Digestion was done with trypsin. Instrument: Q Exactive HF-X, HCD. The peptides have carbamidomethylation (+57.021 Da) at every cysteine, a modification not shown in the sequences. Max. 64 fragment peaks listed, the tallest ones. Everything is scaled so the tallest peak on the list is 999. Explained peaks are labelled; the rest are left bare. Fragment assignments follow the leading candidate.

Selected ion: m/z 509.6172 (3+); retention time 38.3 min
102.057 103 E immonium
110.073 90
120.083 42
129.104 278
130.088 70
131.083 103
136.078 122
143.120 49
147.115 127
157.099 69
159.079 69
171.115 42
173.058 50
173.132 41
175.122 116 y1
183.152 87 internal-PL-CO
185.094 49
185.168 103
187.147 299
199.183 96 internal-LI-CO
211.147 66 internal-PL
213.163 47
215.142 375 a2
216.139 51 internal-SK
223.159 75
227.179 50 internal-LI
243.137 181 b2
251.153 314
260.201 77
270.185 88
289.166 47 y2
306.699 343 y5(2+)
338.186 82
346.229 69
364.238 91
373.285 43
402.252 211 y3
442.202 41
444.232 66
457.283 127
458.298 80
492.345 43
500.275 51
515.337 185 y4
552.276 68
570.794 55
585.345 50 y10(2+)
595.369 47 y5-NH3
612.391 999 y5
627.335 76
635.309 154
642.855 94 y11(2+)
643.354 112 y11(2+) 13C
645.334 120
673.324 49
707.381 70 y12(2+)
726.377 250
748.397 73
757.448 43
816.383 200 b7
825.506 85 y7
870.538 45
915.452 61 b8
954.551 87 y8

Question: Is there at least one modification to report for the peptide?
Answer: Negative.

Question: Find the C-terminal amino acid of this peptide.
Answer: R = arginine.

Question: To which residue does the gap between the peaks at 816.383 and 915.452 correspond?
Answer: A gap of 99.069 fits valine (V), residue mass 99.068.

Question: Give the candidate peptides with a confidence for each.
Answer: LEDSKENVPLINR
Certainty: 0.99

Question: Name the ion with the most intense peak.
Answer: m/z 612.391 corresponds to y5, i.e. the last 5 residues (PLINR), charge 1+.

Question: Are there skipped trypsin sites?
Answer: Yes, 1; the enzyme did not cut after K5.

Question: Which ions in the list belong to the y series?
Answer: y1, y2, y3, y4, y5, y7, y8, y10, y11 and y12.

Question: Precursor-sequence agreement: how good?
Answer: The mass error is +12.9 ppm, as the calculated m/z is 509.6106.